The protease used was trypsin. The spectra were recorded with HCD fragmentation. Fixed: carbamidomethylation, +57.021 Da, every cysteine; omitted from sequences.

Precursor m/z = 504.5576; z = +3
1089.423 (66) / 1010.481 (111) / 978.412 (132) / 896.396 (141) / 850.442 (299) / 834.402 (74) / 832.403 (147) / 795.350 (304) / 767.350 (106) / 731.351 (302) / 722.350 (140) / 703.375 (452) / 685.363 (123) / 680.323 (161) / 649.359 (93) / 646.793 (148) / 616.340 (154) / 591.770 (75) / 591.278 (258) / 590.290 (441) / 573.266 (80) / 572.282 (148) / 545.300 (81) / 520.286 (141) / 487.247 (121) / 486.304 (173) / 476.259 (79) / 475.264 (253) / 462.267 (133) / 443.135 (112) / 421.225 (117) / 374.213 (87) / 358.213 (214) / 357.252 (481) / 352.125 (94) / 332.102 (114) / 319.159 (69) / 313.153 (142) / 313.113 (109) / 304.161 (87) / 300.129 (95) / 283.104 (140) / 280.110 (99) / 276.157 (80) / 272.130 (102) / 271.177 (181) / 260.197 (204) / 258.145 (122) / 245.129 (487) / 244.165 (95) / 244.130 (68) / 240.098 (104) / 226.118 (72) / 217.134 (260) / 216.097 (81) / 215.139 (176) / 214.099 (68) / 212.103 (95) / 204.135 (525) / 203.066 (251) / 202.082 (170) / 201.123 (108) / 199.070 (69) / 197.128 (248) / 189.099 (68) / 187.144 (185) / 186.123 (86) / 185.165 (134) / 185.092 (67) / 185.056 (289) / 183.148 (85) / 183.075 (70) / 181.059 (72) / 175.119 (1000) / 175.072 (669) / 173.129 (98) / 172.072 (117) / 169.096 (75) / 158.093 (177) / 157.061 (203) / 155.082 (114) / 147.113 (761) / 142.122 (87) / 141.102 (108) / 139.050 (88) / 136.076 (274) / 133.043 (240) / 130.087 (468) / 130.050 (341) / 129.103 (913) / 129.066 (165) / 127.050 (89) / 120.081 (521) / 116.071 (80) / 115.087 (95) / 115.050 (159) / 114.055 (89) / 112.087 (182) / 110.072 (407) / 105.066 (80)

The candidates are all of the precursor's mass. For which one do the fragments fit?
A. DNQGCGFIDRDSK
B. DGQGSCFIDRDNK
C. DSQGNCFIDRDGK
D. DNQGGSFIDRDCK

Candidate C. Count the b and y ions that match: 1 for A, 1 for B, 10 for C and 1 for D.

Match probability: 0.99
Explained peaks:
129.103 → y1-H2O
147.113 → y1
175.072 → a2
204.135 → y2
120.081 → F immonium
130.087 → y1-NH3
703.375 → y6
590.290 → y5
850.442 → y7
185.056 → b2-H2O
591.278 → y10^2
475.264 → y4
203.066 → b2
133.043 → C(cam) immonium
112.087 → R-NH3 immonium
646.793 → y11-NH3^2
572.282 → y5-H2O
685.363 → y6-H2O
332.102 → internal-GNC
1010.481 → y8
313.113 → b3-H2O
300.129 → internal-QGN
186.123 → y2-H2O
573.266 → y5-NH3
319.159 → y3